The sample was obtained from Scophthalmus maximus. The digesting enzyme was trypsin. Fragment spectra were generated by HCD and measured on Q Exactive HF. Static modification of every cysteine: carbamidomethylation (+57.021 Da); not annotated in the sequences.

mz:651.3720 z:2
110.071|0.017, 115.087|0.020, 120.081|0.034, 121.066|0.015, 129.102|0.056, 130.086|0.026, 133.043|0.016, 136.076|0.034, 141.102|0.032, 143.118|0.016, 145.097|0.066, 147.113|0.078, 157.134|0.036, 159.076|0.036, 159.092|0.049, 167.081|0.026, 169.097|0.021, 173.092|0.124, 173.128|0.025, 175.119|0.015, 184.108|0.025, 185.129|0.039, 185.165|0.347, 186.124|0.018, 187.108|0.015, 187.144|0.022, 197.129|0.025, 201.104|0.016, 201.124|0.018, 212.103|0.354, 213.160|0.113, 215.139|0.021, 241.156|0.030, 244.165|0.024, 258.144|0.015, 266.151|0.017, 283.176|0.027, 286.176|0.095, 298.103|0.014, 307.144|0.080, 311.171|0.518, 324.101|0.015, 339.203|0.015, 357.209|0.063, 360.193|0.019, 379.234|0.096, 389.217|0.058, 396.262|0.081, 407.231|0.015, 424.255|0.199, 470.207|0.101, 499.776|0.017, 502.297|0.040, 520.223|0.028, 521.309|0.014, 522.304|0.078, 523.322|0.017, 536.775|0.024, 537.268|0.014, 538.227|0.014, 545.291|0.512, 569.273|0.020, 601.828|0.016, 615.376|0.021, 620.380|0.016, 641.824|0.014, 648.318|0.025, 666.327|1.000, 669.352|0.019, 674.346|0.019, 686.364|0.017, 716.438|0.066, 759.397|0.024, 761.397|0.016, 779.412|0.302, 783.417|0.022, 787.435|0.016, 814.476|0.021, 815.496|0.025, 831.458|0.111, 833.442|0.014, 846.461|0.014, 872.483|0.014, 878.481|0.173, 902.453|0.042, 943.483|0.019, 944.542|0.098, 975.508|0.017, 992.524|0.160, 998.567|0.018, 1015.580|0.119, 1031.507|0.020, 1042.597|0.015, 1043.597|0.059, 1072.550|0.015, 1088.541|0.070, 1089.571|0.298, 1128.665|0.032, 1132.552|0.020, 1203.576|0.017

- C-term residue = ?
  Lysine, symbol K.

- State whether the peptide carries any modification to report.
  Negative.

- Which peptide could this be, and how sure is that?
  VIPNVIPVYCK
Probability correct: 0.90

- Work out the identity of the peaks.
  129.102 [y1-H2O], 130.086 [y1-NH3], 133.043 [imm(C(cam))], 136.076 [imm(Y)], 147.113 [y1], 184.108 [internal-PN-CO], 185.165 [a2], 197.129 [internal-PV], 212.103 [internal-PN], 213.160 [b2], 307.144 [y2], 311.171 [internal-PNV], 324.101 [internal-YC], 360.193 [internal-PVY], 396.262 [a4], 407.231 [b4-NH3], 424.255 [b4], 470.207 [y3], 520.223 [internal-PVYC], 521.309 [internal-PNVIP], 523.322 [b5], 536.775 [y9-NH3²⁺], 545.291 [y9²⁺], 569.273 [y4], 601.828 [y10²⁺], 620.380 [internal-PNVIPV], 666.327 [y5], 716.438 [b7-NH3], 779.412 [y6], 815.496 [b8-NH3], 878.481 [y7], 992.524 [y8], 1072.550 [y9-NH3], 1089.571 [y9]
Probable second peptide in the scan: TAIAIDTIINQK (2+), giving 173.092 [b2], 286.176 [b3], 389.217 [y3], 502.297 [y4], 831.458 [y7], 944.542 [y8], 1015.580 [y9], 1128.665 [y10]